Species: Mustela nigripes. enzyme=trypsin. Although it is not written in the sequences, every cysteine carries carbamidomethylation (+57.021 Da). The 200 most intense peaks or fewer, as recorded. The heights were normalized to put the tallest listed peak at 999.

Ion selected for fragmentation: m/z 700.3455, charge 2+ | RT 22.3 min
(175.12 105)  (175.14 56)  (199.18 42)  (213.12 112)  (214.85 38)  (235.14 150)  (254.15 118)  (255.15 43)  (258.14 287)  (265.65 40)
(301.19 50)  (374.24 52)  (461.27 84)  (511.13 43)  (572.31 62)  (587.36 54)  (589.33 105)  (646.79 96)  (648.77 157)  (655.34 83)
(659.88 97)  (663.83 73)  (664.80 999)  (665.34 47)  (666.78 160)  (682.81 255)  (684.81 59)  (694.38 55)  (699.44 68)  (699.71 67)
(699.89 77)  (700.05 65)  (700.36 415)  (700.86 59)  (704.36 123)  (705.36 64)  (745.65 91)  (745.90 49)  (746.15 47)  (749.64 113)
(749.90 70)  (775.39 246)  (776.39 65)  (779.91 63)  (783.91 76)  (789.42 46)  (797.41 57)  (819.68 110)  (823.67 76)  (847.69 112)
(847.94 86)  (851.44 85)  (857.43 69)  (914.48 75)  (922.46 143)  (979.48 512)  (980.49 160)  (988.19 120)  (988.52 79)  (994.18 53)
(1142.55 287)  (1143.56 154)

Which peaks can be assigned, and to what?
y3 +NLK (374.24) | y4 +S (461.27) | y5 +Q (589.33) | y6 +D (704.36) | y7 +A (775.39) | y8 +F (922.46) | y9 +G (979.48) | y10 +Y (1142.55) | b3 +SAV (258.14) | y5-NH3 (572.31) | y6 iso1 (705.36) | y7 iso1 (776.39) | y9 iso1 (980.49) | y10 iso1 (1143.56)

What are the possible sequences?
SAVYGFADQSNLK - almost certain, 99%

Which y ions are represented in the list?
y3, y4, y5, y6, y7, y8, y9 and y10.

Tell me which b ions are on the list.
b3.

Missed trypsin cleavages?
None.